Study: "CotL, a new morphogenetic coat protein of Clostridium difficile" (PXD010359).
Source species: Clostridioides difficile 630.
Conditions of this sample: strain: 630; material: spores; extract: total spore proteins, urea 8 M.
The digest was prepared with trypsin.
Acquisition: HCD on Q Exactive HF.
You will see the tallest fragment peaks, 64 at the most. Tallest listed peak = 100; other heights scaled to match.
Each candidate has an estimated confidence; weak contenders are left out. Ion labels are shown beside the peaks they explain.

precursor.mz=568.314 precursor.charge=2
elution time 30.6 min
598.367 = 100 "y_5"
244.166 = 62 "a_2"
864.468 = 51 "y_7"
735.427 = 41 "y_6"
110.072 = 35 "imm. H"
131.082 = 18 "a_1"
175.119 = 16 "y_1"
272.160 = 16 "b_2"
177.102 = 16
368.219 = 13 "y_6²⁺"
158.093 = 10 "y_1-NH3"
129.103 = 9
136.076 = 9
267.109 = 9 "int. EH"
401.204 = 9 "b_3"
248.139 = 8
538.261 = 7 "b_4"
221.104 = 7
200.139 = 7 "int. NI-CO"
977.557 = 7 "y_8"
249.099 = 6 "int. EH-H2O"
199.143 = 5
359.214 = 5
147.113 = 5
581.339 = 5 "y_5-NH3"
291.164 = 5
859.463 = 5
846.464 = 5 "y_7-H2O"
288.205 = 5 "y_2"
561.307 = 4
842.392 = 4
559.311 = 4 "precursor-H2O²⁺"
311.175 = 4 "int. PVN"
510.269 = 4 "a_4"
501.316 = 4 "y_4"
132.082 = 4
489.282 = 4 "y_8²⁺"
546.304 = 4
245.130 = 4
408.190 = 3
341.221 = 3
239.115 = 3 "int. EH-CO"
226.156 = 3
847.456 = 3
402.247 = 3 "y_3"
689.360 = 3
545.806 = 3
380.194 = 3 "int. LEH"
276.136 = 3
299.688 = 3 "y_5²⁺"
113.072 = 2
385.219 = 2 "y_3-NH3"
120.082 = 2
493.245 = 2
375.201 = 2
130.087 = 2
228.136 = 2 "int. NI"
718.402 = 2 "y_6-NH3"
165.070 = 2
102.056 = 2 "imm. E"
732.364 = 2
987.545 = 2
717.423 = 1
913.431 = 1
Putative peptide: (cam)-TLEHPVNIR, probability 85%
PTMs: carbamidomethylation on the N-terminus; Formula: C49H82N16O15; Calculated mass: 1134.6146 Da; Explained intensity: 77%; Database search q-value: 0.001; Precursor neutral mass: 1134.613 Da; Order not shown by the fragments: none